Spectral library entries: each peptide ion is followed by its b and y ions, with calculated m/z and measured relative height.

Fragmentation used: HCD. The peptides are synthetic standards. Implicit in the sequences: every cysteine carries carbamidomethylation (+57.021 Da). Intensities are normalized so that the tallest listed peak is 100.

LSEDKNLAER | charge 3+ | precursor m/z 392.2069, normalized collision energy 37
175.119: 77 <y1>
201.123: 7 <b2>
304.162: 22 <y2>
365.714: 8 <y6++>
375.199: 70 <y3>
423.227: 5 <y7++>
488.283: 79 <y4>
531.265: 4 <y9++>
602.326: 100 <y5>
687.331: 2 <b6>
730.421: 27 <y6>
845.448: 26 <y7>

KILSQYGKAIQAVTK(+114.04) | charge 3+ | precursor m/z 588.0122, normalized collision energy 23
242.186: 7 <b2>
261.156: 74 <y1>
355.270: 9 <b3>
362.203: 90 <y2>
442.302: 3 <b4>
459.774: 2 <b8++>
461.272: 9 <y3>
486.795: 2 <y8++>
495.293: 8 <b9++>
532.309: 11 <y4>
551.835: 13 <b10++>
570.361: 8 <b5>
596.838: 2 <y10++>
615.864: 13 <b11++>
651.382: 25 <b12++>
660.367: 8 <y5>
700.917: 100 <b13++>
704.383: 13 <y12++>
733.424: 9 <b6>
751.440: 72 <b14++>
760.925: 39 <y13++>
773.452: 7 <y6>
790.446: 4 <b7>
817.467: 27 <y14++>
844.489: 3 <y7>
918.541: 4 <b8>
1102.662: 2 <b10>

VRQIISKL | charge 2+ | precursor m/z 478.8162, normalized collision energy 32
132.102: 13 <y1>
256.177: 6 <b2>
260.197: 21 <y2>
347.229: 16 <y3>
349.221: 4 <b6++>
384.235: 10 <b3>
413.269: 4 <b7++>
460.313: 3 <y4>
497.319: 49 <b4>
610.404: 100 <b5>
697.436: 85 <b6>
701.456: 1 <y6>
825.531: 19 <b7>

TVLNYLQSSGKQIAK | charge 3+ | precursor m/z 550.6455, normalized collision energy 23
201.123: 19 <b2>
314.207: 2 <b3>
530.311: 4 <y10++>
611.843: 6 <y11++>
668.865: 19 <y12++>
716.893: 3 <b13++>
725.407: 100 <y13++>
774.941: 2 <y14++>
818.473: 2 <y8>
946.532: 2 <y9>

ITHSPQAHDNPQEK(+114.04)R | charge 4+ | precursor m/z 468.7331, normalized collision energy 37
175.119: 41 <y1>
209.132: 2 <y2++>
215.139: 15 <b2>
352.198: 22 <b3>
367.841: 3 <b10+++>
386.209: 24 <y5++>
417.257: 56 <y2>
436.722: 4 <b8++>
439.230: 19 <b4>
494.236: 27 <b9++>
546.299: 100 <y3>
551.257: 59 <b10++>
569.273: 6 <y8++>
599.784: 6 <b11++>
604.792: 3 <y9++>
674.358: 28 <y4>
717.348: 12 <y11++>
735.378: 9 <b7>
760.864: 8 <y12++>
771.411: 33 <y5>
885.454: 9 <y6>
1000.481: 8 <y7>
1101.507: 3 <b10>
1137.540: 5 <y8>
1208.577: 3 <y9>

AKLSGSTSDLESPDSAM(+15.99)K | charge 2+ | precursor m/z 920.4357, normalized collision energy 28
200.139: 67 <b2>
294.148: 36 <y2>
313.223: 19 <b3>
400.255: 14 <b4>
452.217: 63 <y4>
567.244: 9 <y5>
664.297: 85 <y6>
751.329: 100 <y7>
820.870: 19 <y16++>
847.416: 52 <b9>
880.372: 48 <y8>
960.500: 20 <b10>
993.456: 47 <y9>
1089.542: 71 <b11>
1108.483: 36 <y10>
1176.574: 38 <b12>
1195.515: 19 <y11>
1296.562: 18 <y12>
1388.654: 42 <b14>
1440.616: 45 <y14>
1527.648: 44 <y15>
1640.732: 17 <y16>

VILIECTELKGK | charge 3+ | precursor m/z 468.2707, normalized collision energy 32
147.113: 4 <y1>
204.134: 25 <y2>
213.160: 52 <b2>
326.244: 6 <b3>
332.229: 25 <y3>
338.205: 2 <y6++>
418.221: 13 <y7++>
445.313: 21 <y4>
482.742: 20 <y8++>
539.284: 33 <y9++>
574.356: 12 <y5>
595.826: 30 <y10++>
652.368: 4 <y11++>
675.404: 30 <y6>
835.434: 51 <y7>
964.477: 100 <y8>
1077.561: 18 <y9>
1190.645: 2 <y10>

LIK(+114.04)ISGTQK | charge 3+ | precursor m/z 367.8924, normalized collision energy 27
147.113: 10 <y1>
227.175: 18 <b2>
235.160: 11 <b3++>
260.640: 4 <y5++>
275.171: 9 <y2>
376.219: 10 <y3>
433.241: 31 <y4>
438.251: 17 <y7++>
469.313: 24 <b3>
494.793: 10 <y8++>
520.273: 100 <y5>
582.397: 2 <b4>
633.357: 32 <y6>
875.495: 3 <y7>

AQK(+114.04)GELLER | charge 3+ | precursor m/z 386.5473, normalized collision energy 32
175.119: 39 <y1>
200.103: 15 <b2>
209.126: 4 <y3++>
221.624: 2 <b3++>
265.668: 2 <y4++>
304.162: 58 <y2>
371.198: 1 <b6++>
417.246: 100 <y3>
442.241: 9 <b3>
479.769: 2 <y7++>
499.262: 2 <b4>
530.330: 47 <y4>
628.305: 6 <b5>
659.372: 10 <y5>
716.394: 36 <y6>
741.389: 2 <b6>

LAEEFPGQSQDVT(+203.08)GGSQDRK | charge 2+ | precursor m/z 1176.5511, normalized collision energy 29
185.128: 13 <b2>
303.214: 100 <y2>
314.171: 16 <b3>
443.214: 66 <b4>
590.282: 48 <b5>
687.335: 11 <b6>
690.353: 10 <y6>
747.374: 49 <y7>
872.415: 35 <b8>
881.914: 73 <y15++>
955.448: 14 <y16++>
1150.570: 14 <y9>
1202.532: 13 <b11>
1301.601: 11 <b12>
1762.820: 37 <y15>

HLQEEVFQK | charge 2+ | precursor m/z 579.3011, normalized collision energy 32
147.113: 28 <y1>
251.150: 100 <b2>
275.171: 19 <y2>
319.151: 4 <b5++>
368.685: 5 <b6++>
379.209: 10 <b3>
422.240: 35 <y3>
442.219: 2 <b7++>
508.251: 13 <b4>
510.772: 1 <y8++>
521.308: 15 <y4>
637.294: 48 <b5>
650.351: 10 <y5>
736.362: 76 <b6>
779.393: 16 <y6>
883.431: 38 <b7>
907.452: 49 <y7>
1011.489: 10 <b8>
1020.536: 36 <y8>

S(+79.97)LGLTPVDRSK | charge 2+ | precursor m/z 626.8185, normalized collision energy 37
147.113: 6 <y1>
281.090: 11 <b2>
338.111: 14 <b3>
351.201: 15 <y6++>
390.246: 14 <y3>
401.725: 7 <y7++>
486.777: 2 <y9++>
505.273: 5 <y4>
604.341: 5 <y5>
701.394: 100 <y6>
802.442: 41 <y7>
915.526: 23 <y8>
972.547: 17 <y9>

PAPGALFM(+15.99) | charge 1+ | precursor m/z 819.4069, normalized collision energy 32
166.053: 16 <y1>
169.097: 10 <b2>
266.150: 1 <b3>
313.122: 34 <y2>
323.171: 9 <b4>
394.208: 26 <b5>
426.206: 10 <y3>
497.243: 3 <y4>
507.293: 26 <b6>
554.264: 2 <y5>
651.317: 100 <y6>
654.361: 10 <b7>
722.354: 7 <y7>

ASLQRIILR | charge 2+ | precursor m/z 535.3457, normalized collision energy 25
159.076: 8 <b2>
175.119: 100 <y1>
288.203: 10 <y2>
391.748: 6 <b7++>
399.769: 4 <y6++>
400.219: 3 <b4>
401.287: 8 <y3>
456.311: 6 <y7++>
499.827: 4 <y8++>
514.371: 17 <y4>
556.320: 9 <b5>
669.404: 7 <b6>
670.472: 2 <y5>
782.488: 26 <b7>
895.572: 76 <b8>